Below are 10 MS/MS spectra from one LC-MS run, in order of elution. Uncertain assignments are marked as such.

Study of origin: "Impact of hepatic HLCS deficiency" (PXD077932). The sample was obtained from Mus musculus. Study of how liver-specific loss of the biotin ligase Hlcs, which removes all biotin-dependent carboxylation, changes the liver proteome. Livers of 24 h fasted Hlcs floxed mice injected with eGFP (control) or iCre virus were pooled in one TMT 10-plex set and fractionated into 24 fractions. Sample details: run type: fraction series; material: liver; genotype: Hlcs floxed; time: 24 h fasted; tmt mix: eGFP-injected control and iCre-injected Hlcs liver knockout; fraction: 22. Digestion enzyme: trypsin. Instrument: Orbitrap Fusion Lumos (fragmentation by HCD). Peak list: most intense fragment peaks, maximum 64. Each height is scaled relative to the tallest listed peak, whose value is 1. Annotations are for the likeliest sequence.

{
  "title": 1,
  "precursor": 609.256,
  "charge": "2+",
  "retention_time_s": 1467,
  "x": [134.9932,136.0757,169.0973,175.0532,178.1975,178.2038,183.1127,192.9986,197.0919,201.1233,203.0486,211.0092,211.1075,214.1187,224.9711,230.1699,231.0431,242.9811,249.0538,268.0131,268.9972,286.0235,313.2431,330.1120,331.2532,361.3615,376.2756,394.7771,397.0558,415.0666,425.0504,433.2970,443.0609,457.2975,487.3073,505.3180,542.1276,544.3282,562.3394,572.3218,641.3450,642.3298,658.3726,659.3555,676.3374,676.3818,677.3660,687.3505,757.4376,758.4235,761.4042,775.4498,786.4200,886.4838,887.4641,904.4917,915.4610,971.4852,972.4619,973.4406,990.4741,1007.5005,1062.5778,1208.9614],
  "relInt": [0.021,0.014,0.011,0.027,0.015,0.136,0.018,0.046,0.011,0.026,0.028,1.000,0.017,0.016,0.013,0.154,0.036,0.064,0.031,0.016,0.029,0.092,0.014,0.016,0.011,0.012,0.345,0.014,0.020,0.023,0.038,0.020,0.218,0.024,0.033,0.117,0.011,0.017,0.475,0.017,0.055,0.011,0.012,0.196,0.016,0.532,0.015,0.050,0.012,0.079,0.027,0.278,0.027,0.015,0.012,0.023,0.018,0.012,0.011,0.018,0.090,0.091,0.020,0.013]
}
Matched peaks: nothing assigned
Putative IDs: unidentified

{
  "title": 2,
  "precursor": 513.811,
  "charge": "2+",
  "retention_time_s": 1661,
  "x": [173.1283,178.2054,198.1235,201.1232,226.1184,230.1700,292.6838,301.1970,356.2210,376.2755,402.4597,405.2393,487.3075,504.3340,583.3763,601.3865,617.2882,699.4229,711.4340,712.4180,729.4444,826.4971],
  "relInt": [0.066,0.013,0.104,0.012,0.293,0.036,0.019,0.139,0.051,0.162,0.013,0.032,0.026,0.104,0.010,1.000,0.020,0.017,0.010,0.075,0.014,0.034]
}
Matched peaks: nothing assigned
Putative IDs: no peptide assigned

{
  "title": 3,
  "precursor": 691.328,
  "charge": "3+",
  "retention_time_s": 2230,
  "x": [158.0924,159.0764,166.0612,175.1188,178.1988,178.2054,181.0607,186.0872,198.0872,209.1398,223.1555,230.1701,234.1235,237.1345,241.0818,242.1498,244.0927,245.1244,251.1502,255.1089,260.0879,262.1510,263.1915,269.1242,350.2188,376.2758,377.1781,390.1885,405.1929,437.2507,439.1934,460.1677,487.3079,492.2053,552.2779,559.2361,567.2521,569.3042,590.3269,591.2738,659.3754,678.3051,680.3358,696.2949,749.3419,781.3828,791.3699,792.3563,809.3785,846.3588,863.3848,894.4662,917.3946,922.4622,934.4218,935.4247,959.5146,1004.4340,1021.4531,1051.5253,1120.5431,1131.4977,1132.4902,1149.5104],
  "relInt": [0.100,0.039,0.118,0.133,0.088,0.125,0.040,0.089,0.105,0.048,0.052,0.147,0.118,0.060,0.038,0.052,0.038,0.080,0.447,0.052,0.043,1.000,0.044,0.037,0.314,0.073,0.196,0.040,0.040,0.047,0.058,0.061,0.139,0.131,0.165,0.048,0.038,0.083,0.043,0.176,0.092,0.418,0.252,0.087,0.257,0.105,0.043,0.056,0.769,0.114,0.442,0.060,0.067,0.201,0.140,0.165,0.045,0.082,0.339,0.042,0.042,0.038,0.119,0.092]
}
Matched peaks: nothing assigned
Putative IDs: unidentified

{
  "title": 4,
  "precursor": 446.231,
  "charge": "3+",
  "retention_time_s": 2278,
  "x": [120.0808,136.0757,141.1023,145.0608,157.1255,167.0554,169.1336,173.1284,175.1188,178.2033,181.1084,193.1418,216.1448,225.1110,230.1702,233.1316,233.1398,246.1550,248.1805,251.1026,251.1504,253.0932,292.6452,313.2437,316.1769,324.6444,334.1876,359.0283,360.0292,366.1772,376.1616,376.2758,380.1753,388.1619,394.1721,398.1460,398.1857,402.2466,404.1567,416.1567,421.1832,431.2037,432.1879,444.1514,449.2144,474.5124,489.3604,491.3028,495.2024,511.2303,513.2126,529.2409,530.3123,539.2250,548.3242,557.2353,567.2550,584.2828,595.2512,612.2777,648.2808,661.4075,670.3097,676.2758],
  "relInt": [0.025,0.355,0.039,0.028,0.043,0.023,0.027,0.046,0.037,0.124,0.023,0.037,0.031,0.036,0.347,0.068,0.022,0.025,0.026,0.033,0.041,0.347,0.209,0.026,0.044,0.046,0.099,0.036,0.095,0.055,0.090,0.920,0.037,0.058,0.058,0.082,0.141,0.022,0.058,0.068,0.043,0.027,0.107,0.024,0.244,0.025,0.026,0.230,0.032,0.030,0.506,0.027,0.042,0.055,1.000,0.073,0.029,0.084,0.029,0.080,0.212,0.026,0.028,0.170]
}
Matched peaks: nothing assigned
Putative IDs: unidentified

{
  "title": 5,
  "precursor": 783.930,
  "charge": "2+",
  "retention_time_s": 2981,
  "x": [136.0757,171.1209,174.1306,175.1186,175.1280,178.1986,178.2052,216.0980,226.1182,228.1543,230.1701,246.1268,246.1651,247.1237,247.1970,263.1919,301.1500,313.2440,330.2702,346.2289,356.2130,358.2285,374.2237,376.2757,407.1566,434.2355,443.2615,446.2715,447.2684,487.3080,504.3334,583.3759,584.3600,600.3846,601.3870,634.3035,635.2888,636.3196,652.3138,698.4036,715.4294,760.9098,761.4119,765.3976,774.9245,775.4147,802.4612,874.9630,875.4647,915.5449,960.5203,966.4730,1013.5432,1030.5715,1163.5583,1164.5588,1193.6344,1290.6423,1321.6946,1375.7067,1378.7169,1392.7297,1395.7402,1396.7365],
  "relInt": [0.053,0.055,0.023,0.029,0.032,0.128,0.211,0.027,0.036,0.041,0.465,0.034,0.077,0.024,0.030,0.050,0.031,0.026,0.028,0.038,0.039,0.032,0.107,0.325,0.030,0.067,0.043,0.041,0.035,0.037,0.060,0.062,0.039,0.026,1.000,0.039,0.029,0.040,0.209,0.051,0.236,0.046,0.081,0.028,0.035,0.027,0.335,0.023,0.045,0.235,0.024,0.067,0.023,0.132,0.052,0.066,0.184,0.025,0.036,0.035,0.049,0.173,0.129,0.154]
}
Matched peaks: nothing assigned
Putative IDs: none found

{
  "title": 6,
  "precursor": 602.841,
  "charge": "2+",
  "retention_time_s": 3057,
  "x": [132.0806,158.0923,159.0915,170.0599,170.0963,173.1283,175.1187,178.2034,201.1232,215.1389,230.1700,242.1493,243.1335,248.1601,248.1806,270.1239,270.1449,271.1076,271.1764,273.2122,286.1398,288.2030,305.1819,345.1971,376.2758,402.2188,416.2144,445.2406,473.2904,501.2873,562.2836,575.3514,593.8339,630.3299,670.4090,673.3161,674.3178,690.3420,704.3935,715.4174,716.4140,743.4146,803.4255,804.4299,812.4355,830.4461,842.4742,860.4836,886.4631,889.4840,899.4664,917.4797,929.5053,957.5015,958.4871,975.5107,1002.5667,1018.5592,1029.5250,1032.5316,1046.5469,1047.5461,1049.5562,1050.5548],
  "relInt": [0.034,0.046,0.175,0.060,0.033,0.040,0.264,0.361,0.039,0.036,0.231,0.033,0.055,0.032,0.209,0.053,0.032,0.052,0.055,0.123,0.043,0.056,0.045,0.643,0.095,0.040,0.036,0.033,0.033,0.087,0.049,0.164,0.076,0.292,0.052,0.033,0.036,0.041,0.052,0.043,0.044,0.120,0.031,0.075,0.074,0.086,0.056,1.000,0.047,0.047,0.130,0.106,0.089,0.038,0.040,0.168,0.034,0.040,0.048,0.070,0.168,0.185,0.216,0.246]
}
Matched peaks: 175.1187 (y1), 288.2030 (y2), 860.4836 (y8), 345.1971 (b1), 743.4146 (b5), 830.4461 (b6), 917.4797 (b7), 158.0923 (y1-NH3), 271.1764 (y2-NH3), 445.2406 (y4-NH3), 842.4742 (y8-H2O), 812.4355 (b6-H2O), 899.4664 (b7-H2O), 715.4174 (a5), 889.4840 (a7), 593.8339 (precursor-H2O^2), 230.1700 (whole tag)
Putative IDs:
1. [TMT6plex]-DDLAVSSIR | 0.65

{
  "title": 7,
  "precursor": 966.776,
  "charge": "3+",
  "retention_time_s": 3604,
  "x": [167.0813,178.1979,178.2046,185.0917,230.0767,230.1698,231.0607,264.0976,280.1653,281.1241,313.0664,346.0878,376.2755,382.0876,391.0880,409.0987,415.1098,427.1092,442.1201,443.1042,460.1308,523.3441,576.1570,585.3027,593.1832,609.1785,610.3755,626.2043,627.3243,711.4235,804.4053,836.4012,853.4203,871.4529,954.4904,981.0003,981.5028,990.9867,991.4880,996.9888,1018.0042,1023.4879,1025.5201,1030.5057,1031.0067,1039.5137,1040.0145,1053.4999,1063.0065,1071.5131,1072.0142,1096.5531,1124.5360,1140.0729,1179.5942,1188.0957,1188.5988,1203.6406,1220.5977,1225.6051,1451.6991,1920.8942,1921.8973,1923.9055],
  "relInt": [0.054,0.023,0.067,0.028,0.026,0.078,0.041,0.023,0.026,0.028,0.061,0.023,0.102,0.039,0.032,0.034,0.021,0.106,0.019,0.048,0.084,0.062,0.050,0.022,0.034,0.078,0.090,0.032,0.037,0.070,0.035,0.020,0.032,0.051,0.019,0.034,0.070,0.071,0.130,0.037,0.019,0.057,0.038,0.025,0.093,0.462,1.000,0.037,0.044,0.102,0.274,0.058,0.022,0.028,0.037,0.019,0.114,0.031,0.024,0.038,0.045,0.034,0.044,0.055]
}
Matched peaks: nothing assigned
Putative IDs: unknown

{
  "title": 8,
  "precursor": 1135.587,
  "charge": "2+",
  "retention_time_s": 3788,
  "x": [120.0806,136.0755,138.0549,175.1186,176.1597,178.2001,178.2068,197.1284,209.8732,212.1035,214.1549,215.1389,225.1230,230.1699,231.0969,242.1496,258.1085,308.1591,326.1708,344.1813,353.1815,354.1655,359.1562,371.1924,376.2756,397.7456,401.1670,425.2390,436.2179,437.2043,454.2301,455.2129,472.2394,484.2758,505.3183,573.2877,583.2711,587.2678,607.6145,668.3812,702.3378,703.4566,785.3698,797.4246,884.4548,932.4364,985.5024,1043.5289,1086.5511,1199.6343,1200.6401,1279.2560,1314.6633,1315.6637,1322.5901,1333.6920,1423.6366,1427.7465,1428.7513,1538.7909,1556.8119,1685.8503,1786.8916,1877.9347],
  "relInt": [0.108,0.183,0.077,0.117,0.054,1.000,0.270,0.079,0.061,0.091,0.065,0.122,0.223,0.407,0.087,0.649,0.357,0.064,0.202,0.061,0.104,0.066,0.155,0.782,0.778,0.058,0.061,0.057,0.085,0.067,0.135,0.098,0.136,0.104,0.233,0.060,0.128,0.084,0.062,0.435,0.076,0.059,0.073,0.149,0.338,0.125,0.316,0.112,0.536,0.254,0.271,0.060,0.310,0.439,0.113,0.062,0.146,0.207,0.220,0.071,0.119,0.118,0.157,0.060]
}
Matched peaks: nothing assigned
Putative IDs: no peptide assigned

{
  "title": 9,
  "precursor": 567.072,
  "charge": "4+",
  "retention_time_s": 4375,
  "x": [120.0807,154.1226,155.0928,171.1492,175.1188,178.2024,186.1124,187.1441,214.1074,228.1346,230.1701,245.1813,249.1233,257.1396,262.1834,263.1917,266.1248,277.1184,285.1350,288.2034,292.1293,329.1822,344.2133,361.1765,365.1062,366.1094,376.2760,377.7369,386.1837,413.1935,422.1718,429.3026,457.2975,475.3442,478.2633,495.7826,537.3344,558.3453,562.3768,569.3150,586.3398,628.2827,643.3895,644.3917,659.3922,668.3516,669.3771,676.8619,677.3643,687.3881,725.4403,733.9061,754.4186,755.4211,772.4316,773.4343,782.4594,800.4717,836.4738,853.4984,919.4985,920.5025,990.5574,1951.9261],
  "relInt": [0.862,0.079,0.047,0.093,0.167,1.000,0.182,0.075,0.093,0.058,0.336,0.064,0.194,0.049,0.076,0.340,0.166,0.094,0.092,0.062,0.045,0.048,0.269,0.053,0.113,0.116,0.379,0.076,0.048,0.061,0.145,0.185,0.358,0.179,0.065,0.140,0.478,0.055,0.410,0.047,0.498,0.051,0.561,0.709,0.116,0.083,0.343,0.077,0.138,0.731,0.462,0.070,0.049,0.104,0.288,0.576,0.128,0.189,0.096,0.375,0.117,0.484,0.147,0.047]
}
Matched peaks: nothing assigned
Putative IDs: no reliable match

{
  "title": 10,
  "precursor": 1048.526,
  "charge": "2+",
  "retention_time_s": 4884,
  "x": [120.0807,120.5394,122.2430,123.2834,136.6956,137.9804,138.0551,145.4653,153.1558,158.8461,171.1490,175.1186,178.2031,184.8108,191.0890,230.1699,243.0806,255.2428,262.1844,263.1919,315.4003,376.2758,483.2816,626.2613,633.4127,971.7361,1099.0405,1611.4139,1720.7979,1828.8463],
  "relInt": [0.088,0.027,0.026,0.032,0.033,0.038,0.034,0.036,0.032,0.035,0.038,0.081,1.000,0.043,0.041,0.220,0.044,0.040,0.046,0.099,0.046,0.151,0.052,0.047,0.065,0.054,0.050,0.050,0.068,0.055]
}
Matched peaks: nothing assigned
Putative IDs: none found